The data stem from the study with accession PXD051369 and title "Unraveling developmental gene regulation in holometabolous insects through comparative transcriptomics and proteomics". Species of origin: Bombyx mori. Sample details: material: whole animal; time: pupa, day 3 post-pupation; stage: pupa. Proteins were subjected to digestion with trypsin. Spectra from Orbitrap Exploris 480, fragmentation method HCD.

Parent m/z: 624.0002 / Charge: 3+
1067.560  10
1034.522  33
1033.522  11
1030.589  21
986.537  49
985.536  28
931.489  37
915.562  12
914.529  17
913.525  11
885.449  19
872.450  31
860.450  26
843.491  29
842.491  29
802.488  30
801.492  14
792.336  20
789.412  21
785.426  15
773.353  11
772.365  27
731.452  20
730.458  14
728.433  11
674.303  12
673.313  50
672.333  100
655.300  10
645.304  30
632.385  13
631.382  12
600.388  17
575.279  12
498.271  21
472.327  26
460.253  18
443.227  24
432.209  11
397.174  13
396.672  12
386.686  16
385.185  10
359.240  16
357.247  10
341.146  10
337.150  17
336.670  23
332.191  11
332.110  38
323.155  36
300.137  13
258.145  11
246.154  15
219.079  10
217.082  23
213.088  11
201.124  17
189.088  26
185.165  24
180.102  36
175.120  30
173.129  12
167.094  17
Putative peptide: DKYEHVLISLPDQGQK
Certainty: probable
Other contenders: none
Modifications: none; Precursor mass error: +8.3 ppm; Share of listed intensity explained: 27%; Backbone bonds with an ion: 8 of 15; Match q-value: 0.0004; Protein match: K Homology domain-containing protein (A0A8R2QUL6); Location: 529-544; Organism: Bombyx mori; Precursor neutral mass: 1868.979 Da
Peak assignments: y3 (332.191), y4 (460.253), y5 (575.279), y6 (672.333), y6^2 (336.670), y8 (872.450), y9 (985.536), b5^2 (337.150), b6 (772.365), b6^2 (386.686), b7 (885.449), b7^2 (443.227), y2-17 (258.145), y6-17 (655.300), b9-18 (1067.560), internal PDQ (341.146)